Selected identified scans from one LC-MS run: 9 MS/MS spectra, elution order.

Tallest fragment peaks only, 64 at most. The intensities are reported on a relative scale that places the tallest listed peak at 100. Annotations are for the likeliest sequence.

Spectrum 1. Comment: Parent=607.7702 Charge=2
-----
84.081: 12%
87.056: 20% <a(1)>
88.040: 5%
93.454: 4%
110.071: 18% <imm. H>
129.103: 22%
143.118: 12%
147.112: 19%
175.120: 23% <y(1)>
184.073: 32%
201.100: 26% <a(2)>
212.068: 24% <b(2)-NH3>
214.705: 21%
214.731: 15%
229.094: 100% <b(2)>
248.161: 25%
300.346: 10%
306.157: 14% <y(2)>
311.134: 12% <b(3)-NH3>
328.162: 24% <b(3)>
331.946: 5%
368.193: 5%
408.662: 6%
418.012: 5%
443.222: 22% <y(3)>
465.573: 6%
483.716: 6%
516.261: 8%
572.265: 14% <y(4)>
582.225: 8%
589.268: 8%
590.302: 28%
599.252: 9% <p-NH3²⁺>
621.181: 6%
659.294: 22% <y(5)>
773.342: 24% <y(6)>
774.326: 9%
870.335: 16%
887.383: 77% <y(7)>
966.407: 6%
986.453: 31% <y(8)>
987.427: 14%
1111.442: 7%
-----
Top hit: NNVNNSEHMR, 99%
Protein's organism: Plasmodium falciparum | Measured neutral mass: 1213.526 Da | Order not shown by the fragments: none

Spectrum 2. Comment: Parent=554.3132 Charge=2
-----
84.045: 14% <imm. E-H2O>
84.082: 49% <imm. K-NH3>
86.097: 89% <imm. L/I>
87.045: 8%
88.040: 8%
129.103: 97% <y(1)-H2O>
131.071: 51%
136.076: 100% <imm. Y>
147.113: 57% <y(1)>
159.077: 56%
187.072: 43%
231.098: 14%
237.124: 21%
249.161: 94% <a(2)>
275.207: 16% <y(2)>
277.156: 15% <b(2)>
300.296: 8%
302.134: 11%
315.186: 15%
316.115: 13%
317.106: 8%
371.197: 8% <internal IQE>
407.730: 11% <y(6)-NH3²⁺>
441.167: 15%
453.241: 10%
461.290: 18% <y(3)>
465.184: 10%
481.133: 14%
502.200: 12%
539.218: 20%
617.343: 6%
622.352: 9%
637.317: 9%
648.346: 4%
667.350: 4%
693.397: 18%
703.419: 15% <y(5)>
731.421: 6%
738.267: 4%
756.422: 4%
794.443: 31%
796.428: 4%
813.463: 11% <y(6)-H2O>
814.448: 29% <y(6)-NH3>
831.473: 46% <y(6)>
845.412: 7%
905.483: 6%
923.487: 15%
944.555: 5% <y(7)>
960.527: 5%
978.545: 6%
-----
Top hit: YIQEIWKK, 99%
Protein's organism: Plasmodium falciparum | Measured neutral mass: 1106.612 Da | Order not shown by the fragments: E4-I5

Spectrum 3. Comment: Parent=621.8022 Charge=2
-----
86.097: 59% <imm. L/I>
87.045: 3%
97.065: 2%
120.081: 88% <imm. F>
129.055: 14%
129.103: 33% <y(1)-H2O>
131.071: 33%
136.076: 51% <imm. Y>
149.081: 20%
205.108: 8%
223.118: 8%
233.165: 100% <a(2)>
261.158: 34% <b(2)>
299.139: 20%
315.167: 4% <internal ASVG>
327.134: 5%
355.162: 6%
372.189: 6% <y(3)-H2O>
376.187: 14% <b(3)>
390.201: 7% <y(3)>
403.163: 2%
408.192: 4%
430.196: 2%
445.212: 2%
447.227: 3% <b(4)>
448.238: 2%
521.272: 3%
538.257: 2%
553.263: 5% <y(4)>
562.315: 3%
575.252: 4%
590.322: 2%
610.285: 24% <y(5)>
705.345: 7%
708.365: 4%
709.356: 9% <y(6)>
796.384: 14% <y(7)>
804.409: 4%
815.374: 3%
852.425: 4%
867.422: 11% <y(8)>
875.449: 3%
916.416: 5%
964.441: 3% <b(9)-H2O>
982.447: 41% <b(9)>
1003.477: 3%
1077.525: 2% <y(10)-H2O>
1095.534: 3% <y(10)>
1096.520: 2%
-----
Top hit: FIDASVGYENK, 99%
Protein's organism: Plasmodium falciparum | Measured neutral mass: 1241.590 Da | Order not shown by the fragments: N10-K11

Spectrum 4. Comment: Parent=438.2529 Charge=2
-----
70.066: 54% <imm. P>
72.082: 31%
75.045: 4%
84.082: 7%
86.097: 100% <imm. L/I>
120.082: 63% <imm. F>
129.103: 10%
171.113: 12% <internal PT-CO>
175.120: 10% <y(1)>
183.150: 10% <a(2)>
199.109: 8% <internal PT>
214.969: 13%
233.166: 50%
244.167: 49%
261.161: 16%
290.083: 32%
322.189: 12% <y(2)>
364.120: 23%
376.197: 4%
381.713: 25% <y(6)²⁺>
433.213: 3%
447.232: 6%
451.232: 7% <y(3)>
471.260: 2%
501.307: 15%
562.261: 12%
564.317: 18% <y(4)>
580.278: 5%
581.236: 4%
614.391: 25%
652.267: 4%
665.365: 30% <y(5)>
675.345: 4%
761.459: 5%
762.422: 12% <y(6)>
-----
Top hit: LPTLEFR, 99%
Protein's organism: Plasmodium falciparum | Measured neutral mass: 874.491 Da | Order not shown by the fragments: none

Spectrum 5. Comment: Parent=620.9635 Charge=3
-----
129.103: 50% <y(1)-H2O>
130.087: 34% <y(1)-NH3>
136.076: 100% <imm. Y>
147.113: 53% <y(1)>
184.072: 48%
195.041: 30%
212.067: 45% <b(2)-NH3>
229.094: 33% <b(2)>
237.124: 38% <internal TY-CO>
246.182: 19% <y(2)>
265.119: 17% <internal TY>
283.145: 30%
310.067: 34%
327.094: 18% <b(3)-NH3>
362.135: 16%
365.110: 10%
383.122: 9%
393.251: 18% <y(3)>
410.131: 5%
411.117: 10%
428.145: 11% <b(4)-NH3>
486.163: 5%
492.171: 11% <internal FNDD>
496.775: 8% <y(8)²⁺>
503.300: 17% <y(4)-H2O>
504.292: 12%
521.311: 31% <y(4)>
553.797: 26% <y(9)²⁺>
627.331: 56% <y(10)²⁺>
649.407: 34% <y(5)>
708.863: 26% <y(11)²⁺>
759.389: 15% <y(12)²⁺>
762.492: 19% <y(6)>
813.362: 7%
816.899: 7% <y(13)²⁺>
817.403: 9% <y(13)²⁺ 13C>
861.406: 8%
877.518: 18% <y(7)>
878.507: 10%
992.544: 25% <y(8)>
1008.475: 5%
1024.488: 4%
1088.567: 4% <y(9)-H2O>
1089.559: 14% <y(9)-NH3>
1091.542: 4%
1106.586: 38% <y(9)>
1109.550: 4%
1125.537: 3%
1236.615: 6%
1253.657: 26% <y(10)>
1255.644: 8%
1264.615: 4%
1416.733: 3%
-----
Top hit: NNDTYFNDDIKQFVK, 99%
Protein's organism: Plasmodium falciparum | Measured neutral mass: 1859.869 Da | Order not shown by the fragments: none

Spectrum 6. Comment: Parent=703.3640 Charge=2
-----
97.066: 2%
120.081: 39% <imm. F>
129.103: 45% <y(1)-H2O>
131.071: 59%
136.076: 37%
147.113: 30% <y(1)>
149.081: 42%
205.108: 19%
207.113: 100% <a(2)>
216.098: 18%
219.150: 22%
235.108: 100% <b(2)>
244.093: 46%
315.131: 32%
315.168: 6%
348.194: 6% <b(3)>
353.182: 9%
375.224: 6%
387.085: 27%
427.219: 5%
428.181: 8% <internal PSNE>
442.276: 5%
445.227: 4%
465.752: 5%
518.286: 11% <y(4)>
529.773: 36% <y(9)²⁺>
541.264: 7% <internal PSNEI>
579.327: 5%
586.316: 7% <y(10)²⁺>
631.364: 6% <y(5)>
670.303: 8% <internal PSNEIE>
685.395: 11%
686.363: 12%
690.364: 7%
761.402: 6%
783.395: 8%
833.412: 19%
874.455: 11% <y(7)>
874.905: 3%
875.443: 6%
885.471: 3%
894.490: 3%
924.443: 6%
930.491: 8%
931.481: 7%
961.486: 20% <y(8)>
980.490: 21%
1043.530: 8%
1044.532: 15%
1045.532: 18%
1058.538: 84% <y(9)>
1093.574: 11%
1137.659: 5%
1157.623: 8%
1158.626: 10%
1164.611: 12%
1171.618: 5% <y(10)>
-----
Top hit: SFLPSNEIELEK, 99%
Protein's organism: Plasmodium falciparum | Measured neutral mass: 1404.713 Da | Order not shown by the fragments: S1-F2, N6-E7, E9-E11
Likely co-fragmented peptide: NEALFMNNVIDK/2 at m/z 704.35, with b(2) 244.093, b(3) 315.131, y(3) 375.224, y(8) 980.490, y(9) 1093.574, y(10) 1164.611

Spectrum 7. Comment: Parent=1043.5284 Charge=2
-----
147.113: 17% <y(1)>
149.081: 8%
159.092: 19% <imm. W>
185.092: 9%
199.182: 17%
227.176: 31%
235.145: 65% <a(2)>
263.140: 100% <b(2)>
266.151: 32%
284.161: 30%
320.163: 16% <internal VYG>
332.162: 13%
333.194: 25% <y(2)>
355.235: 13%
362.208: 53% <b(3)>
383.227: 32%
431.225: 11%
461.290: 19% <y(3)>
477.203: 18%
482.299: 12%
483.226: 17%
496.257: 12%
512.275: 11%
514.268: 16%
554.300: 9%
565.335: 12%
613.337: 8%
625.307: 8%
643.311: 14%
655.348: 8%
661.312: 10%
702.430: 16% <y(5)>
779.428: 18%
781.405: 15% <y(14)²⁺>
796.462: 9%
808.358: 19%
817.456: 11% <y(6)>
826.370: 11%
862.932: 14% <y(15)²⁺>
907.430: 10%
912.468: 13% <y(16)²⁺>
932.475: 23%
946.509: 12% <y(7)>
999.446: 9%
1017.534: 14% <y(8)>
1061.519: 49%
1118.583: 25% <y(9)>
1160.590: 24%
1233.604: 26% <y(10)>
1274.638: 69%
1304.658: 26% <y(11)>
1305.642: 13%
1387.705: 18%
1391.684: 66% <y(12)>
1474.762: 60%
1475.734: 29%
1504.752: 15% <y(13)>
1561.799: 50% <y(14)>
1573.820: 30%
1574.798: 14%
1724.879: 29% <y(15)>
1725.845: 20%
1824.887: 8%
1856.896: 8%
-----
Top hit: YVVYGLSADTAEDQLKWK, 99%
Protein's organism: Plasmodium falciparum | Measured neutral mass: 2085.042 Da | Order not shown by the fragments: Y1-V2, Q14-L15

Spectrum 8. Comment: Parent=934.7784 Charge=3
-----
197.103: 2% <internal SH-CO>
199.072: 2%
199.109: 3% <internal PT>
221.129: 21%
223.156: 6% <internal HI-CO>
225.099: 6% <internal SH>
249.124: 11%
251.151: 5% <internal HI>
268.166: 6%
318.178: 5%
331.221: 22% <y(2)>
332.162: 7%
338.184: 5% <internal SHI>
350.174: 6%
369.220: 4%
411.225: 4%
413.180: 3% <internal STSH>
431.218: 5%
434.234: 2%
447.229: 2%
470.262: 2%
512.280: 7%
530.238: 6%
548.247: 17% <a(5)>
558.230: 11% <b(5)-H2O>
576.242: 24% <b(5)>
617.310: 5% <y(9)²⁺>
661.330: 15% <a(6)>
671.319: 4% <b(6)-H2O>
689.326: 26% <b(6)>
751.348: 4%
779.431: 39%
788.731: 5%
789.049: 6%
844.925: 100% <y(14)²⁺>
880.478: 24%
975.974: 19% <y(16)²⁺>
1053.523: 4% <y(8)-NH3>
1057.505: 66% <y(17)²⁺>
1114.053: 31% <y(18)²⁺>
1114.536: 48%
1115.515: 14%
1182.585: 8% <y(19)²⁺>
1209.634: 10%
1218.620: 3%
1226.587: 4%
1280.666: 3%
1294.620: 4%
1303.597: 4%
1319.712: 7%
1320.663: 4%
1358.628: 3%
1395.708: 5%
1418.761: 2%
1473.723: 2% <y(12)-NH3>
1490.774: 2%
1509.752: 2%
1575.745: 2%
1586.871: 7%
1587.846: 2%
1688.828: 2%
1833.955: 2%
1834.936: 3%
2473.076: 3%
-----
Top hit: YSTSHIYFDPTVASYAYYNLDRR, 90%
Protein's organism: Plasmodium falciparum | Measured neutral mass: 2801.313 Da | Order not shown by the fragments: Y1-S4, F8-D9, P10-S14, Y15-D21

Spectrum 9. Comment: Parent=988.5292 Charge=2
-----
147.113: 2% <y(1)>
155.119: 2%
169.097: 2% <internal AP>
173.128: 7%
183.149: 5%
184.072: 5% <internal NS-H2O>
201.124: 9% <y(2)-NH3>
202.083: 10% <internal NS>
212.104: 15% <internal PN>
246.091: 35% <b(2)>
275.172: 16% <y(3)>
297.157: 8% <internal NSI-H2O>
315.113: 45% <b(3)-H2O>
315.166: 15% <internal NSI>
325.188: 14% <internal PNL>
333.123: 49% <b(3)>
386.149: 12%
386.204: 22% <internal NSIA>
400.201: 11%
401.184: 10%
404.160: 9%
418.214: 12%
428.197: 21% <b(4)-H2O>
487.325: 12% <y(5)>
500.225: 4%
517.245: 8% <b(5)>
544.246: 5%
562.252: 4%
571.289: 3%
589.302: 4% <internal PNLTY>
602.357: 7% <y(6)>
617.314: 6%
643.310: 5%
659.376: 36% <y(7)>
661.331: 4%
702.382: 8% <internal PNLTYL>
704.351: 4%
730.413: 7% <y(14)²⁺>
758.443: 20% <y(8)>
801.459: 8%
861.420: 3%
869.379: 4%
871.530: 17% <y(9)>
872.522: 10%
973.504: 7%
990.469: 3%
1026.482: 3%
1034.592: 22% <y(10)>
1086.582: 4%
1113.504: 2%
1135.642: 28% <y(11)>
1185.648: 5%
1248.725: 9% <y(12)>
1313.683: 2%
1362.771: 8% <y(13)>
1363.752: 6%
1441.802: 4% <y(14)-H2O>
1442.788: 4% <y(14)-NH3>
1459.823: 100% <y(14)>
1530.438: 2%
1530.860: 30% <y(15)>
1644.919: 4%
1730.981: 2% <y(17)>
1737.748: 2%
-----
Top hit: MNSIAPNLTYLVGDLVGAK, 99%
Protein's organism: Plasmodium falciparum | Measured neutral mass: 1975.044 Da | Order not shown by the fragments: M1-N2, L15-V16, G17-A18

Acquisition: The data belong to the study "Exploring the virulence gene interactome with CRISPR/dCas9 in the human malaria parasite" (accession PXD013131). Taxon: Plasmodium falciparum 3D7. The sample: strain: 3D7. Proteolysis: trypsin. Mass spectrometer Q Exactive HF-X, fragmentation HCD.